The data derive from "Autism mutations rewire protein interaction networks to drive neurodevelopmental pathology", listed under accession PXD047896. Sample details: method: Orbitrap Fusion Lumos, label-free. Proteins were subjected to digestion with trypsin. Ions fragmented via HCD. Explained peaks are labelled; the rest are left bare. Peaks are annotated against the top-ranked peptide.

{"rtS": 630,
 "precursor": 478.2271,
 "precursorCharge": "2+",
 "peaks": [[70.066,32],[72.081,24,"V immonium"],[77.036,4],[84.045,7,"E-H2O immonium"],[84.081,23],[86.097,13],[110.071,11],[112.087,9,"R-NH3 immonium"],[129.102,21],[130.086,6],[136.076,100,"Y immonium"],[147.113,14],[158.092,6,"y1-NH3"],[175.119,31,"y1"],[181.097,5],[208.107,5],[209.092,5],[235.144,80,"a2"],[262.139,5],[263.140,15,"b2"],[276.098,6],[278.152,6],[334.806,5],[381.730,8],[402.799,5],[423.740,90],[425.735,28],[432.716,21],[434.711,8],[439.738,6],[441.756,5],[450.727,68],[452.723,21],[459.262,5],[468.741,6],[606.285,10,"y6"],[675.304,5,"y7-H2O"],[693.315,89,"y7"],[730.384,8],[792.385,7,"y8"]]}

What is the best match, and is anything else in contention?
1. YVSGSSAER (confidence 99%)

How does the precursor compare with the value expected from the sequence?
Calculated m/z: 478.2276; error: -1.1 ppm.

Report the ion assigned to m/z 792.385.
You are looking at y8 at m/z 792.385, which corresponds to the last 8 residues (VSGSSAER), charge 1+.

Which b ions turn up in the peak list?
b2.

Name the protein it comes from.
Rhomboid domain-containing protein 2 (RHBDD2, Q6NTF9), residues 231 to 239.